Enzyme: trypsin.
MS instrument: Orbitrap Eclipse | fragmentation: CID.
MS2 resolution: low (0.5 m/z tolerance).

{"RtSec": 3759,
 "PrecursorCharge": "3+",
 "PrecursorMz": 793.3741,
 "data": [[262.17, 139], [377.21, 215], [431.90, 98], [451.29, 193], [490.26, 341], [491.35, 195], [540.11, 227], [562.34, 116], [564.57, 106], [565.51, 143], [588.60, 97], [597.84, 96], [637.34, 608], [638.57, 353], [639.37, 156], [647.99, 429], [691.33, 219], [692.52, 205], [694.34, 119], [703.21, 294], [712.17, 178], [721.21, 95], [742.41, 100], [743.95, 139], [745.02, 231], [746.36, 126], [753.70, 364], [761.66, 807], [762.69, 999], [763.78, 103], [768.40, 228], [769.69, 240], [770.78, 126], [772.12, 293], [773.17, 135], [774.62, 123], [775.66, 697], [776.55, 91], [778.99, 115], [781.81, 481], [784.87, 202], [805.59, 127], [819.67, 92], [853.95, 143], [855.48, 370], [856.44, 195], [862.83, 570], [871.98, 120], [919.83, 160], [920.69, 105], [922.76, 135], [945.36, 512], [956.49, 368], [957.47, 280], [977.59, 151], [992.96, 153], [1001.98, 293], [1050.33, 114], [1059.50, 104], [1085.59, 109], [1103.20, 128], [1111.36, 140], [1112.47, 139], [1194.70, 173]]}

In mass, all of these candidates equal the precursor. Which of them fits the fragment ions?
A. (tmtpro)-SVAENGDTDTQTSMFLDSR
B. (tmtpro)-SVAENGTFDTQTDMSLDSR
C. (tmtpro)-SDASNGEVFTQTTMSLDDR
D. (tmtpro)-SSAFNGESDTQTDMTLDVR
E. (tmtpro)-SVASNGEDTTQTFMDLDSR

A, that is, (tmtpro)-SVAENGDTDTQTSMFLDSR. In terms of matched b and y ions, the counts are 13 for A, 8 for B, 2 for C, 3 for D and 7 for E.

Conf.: 99%
Peak annotations:
y2: 262.17
y3: 377.21
y4: 490.26
b3: 562.34
y5: 637.34
b10++: 647.99
b4: 691.33
b11++: 712.17
b12++: 762.69
y6: 768.40
y7: 855.48
y7 M+1: 856.44
b15++: 945.36
y8: 956.49
y8 M+1: 957.47
b7: 977.59